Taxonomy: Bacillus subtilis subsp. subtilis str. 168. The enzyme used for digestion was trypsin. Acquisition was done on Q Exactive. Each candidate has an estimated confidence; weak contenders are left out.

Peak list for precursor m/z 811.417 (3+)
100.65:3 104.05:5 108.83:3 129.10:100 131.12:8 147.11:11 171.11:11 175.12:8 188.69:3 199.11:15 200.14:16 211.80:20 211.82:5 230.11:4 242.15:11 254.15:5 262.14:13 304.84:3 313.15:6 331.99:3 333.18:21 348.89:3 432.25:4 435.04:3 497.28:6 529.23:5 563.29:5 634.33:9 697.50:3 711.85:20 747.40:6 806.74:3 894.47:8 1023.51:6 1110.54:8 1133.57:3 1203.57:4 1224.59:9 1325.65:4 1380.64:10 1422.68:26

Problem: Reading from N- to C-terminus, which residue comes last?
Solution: Lysine (K)

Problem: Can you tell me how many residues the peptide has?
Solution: 22 amino acid residues.

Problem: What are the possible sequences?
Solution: YTVSMTKAKPTNSEFIAMVADK [90%]

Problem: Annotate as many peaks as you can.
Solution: 104.05 [imm. M] | 129.10 [y1-H2O] | 147.11 [y1] | 262.14 [y2] | 313.15 [int. PTN] | 333.18 [y3] | 432.25 [y4] | 529.23 [int. PTNSE] | 563.29 [y5] | 634.33 [y6] | 711.85 [y13 2+] | 747.40 [y7] | 894.47 [y8] | 1023.51 [y9] | 1110.54 [y10] | 1224.59 [y11] | 1325.65 [y12] | 1422.68 [y13]

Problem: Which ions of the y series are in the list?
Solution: y1, y2, y3, y4, y5, y6, y7, y8, y9, y10, y11, y12 and y13.

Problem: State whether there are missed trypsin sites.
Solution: 1, located after K7.